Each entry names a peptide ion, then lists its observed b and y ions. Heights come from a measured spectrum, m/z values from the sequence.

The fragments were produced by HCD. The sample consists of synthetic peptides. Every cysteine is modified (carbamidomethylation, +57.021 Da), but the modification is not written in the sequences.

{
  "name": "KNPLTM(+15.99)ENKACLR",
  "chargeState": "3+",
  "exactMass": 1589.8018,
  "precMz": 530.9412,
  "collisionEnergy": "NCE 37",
  "peak_list": [[944.451, 3, "b8+"], [830.408, 7, "b7+"], [761.409, 20, "y6+"], [731.861, 4, "y12++"], [674.839, 9, "y11++"], [647.366, 3, "y5+"], [626.313, 3, "y10++"], [569.771, 5, "y9++"], [519.271, 100, "y4+"], [448.234, 54, "y3+"], [381.208, 2, "y6++"], [324.187, 2, "y5++"], [288.203, 11, "y2+"], [175.119, 19, "y1+"]]
}

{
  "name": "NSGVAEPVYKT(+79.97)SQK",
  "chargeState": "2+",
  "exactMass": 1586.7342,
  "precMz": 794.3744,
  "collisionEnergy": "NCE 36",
  "peak_list": [[1230.577, 9, "y10+"], [1030.497, 25, "y8+"], [834.376, 7, "y6+"], [429.209, 14, "b5+"], [362.203, 17, "y3+"], [358.172, 31, "b4+"], [275.171, 6, "y2+"], [259.104, 74, "b3+"], [202.082, 100, "b2+"], [147.113, 6, "y1+"]]
}

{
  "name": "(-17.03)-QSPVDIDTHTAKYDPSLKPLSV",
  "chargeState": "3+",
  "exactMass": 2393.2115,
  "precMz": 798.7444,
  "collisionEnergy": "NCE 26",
  "peak_list": [[1554.707, 6, "b14+"], [1317.741, 1, "y12+"], [1276.617, 5, "b12+"], [1246.704, 2, "y11+"], [1148.522, 8, "b11+"], [1139.073, 2, "b21++"], [1118.609, 10, "y10+"], [1095.557, 6, "b20++"], [1077.485, 4, "b10+"], [1050.055, 7, "y19++"], [1000.520, 38, "y18++"], [990.489, 24, "b18++"], [976.437, 3, "b9+"], [955.546, 13, "y9+"], [943.007, 24, "y17++"], [926.442, 7, "b17++"], [886.465, 41, "y16++"], [869.900, 2, "b16++"], [840.519, 75, "y8+"], [828.951, 15, "y15++"], [777.857, 100, "b14++"], [743.466, 5, "y7+"], [720.344, 16, "b13++"], [709.898, 9, "y13++"], [659.374, 4, "y12++"], [656.434, 4, "y6+"], [638.812, 1, "b12++"], [623.856, 7, "y11++"], [623.304, 7, "b6+"], [543.350, 9, "y5+"], [510.219, 46, "b5+"], [478.277, 2, "y9++"], [420.763, 25, "y8++"], [415.255, 36, "y4+"], [395.193, 15, "b4+"], [296.124, 17, "b3+"], [205.118, 10, "y2+"], [118.086, 2, "y1+"]]
}

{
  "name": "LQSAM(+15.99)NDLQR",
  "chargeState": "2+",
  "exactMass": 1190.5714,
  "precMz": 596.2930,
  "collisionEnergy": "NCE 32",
  "peak_list": [[950.436, 100, "y8+"], [863.404, 14, "y7+"], [792.367, 15, "y6+"], [645.331, 15, "y5+"], [539.751, 9, "y9++"], [475.722, 5, "y8++"], [416.262, 14, "y3+"], [396.687, 3, "y6++"], [329.182, 6, "b3+"], [303.178, 7, "y2+"], [242.150, 40, "b2+"], [175.119, 13, "y1+"]]
}

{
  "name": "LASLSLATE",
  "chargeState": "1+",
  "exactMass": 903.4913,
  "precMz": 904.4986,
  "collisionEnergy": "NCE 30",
  "peak_list": [[656.398, 12, "b7+"], [585.361, 32, "b6+"], [472.277, 62, "b5+"], [385.245, 48, "b4+"], [320.145, 15, "y3+"], [272.160, 100, "b3+"], [249.108, 58, "y2+"], [185.128, 25, "b2+"], [148.060, 8, "y1+"]]
}

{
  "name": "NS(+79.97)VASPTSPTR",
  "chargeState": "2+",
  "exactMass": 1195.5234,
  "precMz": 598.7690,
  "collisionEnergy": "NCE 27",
  "peak_list": [[915.489, 10, "y9+"], [816.421, 100, "y8+"], [745.384, 69, "y7+"], [658.352, 91, "y6+"], [561.299, 3, "y5+"], [539.186, 4, "b5+"], [460.251, 5, "y4+"], [452.154, 10, "b4+"], [381.117, 7, "b3+"], [373.219, 9, "y3+"], [329.680, 5, "y6++"], [282.049, 9, "b2+"], [175.119, 3, "y1+"]]
}

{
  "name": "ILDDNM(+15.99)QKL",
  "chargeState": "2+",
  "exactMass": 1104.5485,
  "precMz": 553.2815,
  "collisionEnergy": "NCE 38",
  "peak_list": [[992.472, 42, "y8+"], [974.461, 5, "b8+"], [879.388, 100, "y7+"], [764.361, 31, "y6+"], [718.308, 1, "b6+"], [649.334, 32, "y5+"], [535.291, 24, "y4+"], [496.740, 2, "y8++"], [457.229, 2, "b4+"], [388.255, 26, "y3+"], [342.202, 6, "b3+"], [260.197, 58, "y2+"], [227.175, 50, "b2+"], [132.102, 5, "y1+"]]
}

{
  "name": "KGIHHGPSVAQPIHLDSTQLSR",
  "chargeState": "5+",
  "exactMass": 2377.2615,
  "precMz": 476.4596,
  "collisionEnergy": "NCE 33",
  "peak_list": [[1112.596, 2, "b11+"], [984.537, 3, "b10+"], [919.484, 3, "y8+"], [913.500, 1, "b9+"], [844.455, 2, "b16++"], [814.432, 3, "b8+"], [806.400, 4, "y7+"], [730.399, 5, "b14++"], [691.373, 2, "y6+"], [661.870, 6, "b13++"], [648.341, 3, "y18+++"], [633.844, 5, "y11++"], [630.347, 8, "b6+"], [605.328, 5, "b12++"], [604.341, 3, "y5+"], [592.316, 9, "b17+++"], [585.317, 3, "y10++"], [573.326, 11, "b5+"], [563.306, 14, "b16+++"], [556.802, 23, "b11++"], [551.297, 2, "y15+++"], [528.775, 12, "y9++"], [524.963, 2, "b15+++"], [522.286, 3, "y14+++"], [503.294, 30, "y4+"], [492.772, 48, "b10++"], [487.269, 16, "b14+++"], [460.246, 3, "y8++"], [457.254, 36, "b9++"], [436.267, 10, "b4+"], [407.720, 25, "b8++"], [375.235, 100, "y3+"], [364.204, 6, "b7++"], [315.677, 7, "b6++"], [299.208, 2, "b3+"], [287.166, 2, "b5++"], [262.151, 64, "y2+"], [252.150, 3, "y4++"], [188.121, 3, "y3++"], [186.124, 2, "b2+"], [175.119, 60, "y1+"]]
}

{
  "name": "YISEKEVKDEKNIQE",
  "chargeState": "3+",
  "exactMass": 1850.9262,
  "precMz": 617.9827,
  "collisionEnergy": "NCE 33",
  "peak_list": [[1231.616, 4, "y10+"], [1102.574, 5, "y9+"], [1003.505, 9, "y8+"], [875.411, 12, "y7+"], [852.944, 3, "b14++"], [849.435, 5, "b7+"], [844.939, 17, "y14++"], [788.914, 74, "b13++"], [788.397, 100, "y13++"], [760.384, 7, "y6+"], [750.367, 8, "b6+"], [744.881, 6, "y12++"], [732.372, 8, "b12++"], [680.359, 15, "y11++"], [675.351, 4, "b11++"], [631.341, 6, "y5+"], [621.324, 2, "b5+"], [616.312, 2, "y10++"], [551.791, 4, "y9++"], [546.782, 2, "b9++"], [503.246, 3, "y4+"], [502.256, 3, "y8++"], [493.229, 1, "b4+"], [389.203, 5, "y3+"], [364.187, 4, "b3+"], [277.155, 36, "b2+"], [276.119, 25, "y2+"], [148.060, 21, "y1+"]]
}

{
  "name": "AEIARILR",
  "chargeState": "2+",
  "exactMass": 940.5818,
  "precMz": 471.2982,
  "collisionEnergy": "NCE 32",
  "peak_list": [[767.477, 42, "b7+"], [654.393, 20, "b6+"], [541.309, 14, "b5+"], [435.780, 9, "y7++"], [401.287, 25, "y3+"], [371.258, 100, "y6++"], [314.171, 11, "b3+"], [288.203, 12, "y2+"], [279.198, 6, "y4++"], [201.087, 65, "b2+"], [175.119, 86, "y1+"]]
}

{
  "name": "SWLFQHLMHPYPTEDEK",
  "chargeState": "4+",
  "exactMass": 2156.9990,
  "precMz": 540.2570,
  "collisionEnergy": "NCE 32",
  "peak_list": [[1359.625, 2, "y11+"], [1246.541, 2, "y10+"], [1115.500, 3, "y9+"], [1043.513, 5, "b8+"], [978.441, 22, "y8+"], [942.951, 2, "y15++"], [912.473, 2, "b7+"], [886.409, 13, "y14++"], [881.389, 8, "y7+"], [812.875, 8, "y13++"], [799.389, 1, "b6+"], [748.846, 27, "y12++"], [720.848, 1, "b11++"], [718.325, 100, "y6+"], [690.996, 3, "y16+++"], [680.316, 5, "y11++"], [628.970, 37, "y15+++"], [623.774, 2, "y10++"], [621.273, 9, "y5+"], [591.275, 20, "y14+++"], [590.790, 7, "b9++"], [558.254, 5, "y9++"], [534.271, 1, "b4+"], [520.225, 7, "y4+"], [499.566, 2, "y12+++"], [489.724, 21, "y8++"], [441.198, 2, "y7++"], [391.182, 8, "y3+"], [387.203, 4, "b3+"], [359.666, 12, "y6++"], [276.155, 34, "y2+"], [274.119, 62, "b2+"], [147.113, 13, "y1+"]]
}

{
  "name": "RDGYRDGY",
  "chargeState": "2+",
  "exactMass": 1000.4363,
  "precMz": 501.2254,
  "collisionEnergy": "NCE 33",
  "peak_list": [[845.342, 57, "y7+"], [730.315, 86, "y6+"], [492.220, 57, "b4+"], [382.178, 100, "b6++"], [324.664, 29, "b5++"], [272.135, 29, "b2+"], [239.103, 29, "y2+"], [182.081, 43, "y1+"]]
}